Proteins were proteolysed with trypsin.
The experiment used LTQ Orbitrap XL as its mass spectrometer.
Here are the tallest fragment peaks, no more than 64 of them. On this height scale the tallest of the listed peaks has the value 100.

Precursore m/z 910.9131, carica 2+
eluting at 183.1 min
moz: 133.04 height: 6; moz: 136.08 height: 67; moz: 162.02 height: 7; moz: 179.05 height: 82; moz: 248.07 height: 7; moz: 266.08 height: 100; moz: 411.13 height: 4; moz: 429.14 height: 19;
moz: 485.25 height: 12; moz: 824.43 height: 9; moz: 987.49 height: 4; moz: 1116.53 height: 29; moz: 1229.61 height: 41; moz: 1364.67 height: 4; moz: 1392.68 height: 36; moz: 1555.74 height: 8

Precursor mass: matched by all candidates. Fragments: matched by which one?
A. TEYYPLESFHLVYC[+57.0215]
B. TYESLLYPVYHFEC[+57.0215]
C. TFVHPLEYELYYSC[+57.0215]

Option: C; peptide: TFVHPLEYELYYSC[+57.0215]. The b and y ions that match come to 1 for A, 2 for B and 10 for C.

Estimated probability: 0.99
Marked peaks:
133.04,C(cam) immonium
136.08,Y immonium
179.05,y1
248.07,y2-H2O
266.08,y2
411.13,y3-H2O
429.14,y3
485.25,b4
824.43,b7
987.49,b8
1116.53,b9
1229.61,b10
1392.68,b11
1555.74,b12